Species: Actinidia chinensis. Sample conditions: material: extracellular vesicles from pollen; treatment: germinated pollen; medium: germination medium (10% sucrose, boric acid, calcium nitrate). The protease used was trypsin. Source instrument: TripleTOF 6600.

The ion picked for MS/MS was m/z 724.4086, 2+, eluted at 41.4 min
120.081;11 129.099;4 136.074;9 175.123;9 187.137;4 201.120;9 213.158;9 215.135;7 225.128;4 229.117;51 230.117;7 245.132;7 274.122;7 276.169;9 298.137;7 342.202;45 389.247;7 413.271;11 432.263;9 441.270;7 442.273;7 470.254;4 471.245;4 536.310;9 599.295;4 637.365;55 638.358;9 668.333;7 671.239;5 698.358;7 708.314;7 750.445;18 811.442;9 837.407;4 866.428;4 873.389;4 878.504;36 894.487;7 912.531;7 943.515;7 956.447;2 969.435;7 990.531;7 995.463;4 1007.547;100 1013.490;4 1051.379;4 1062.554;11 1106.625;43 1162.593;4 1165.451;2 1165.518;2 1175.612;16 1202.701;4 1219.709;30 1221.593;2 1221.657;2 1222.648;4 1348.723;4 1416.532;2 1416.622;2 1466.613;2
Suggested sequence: VELVEQLTFLTR - 99%
Error: -3.9 ppm | Explained intensity: 70% | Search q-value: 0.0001 | Precursor neutral mass: 1446.803 Da
Labelled peaks: imm. F at 120.081 | a2 at 201.120 | internal LV at 213.158 | b2 at 229.117 | y2 at 276.169 | b3 at 342.202 | y3 at 389.247 | a4 at 413.271 | b4 at 441.270 | internal ELVE at 471.245 | y4 at 536.310 | y5 at 637.365 | b6 at 698.358 | y6 at 750.445 | b7 at 811.442 | y7 at 878.504 | b8-H2O at 894.487 | y8-NH3 at 990.531 | y8 at 1007.547 | y9 at 1106.625 | y10-NH3 at 1202.701 | y10 at 1219.709 | y11 at 1348.723